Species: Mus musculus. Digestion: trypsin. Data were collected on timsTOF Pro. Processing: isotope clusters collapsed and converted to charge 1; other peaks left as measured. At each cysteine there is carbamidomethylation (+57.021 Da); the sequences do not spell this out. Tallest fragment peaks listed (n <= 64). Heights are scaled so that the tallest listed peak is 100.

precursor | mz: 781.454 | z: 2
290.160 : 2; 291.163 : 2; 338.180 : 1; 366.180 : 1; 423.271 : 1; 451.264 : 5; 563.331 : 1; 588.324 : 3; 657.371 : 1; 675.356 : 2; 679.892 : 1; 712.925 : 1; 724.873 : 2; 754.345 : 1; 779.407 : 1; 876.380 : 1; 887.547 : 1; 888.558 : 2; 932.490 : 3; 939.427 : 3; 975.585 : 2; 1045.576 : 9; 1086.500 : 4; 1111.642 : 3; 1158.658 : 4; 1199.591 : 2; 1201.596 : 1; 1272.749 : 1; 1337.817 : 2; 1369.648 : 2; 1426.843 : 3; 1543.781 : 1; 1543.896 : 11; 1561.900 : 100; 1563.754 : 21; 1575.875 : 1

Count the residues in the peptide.
15 residues.

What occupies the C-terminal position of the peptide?
Lysine, symbol K.

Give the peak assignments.
291.163 (y3) | 338.180 (b3) | 423.271 (a4) | 451.264 (b4) | 588.324 (b5) | 675.356 (b6) | 679.892 (b13 2+) | 712.925 (y14 2+) | 887.547 (y9) | 932.490 (b9) | 1045.576 (b10) | 1111.642 (y11) | 1158.658 (b11) | 1337.817 (y13) | 1561.900 (precursor)

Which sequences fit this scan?
HSLIHSLSGLLLSGK
Match probability: 99%

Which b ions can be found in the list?
b3, b4, b5, b6, b9, b10, b11 and b13.

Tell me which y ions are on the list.
y3, y9, y11, y13 and y14.

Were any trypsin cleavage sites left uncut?
The peptide contains none.

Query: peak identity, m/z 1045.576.
For m/z 1045.576, the assignment is b10: the first 10 residues (HSLIHSLSGL), charge 1+.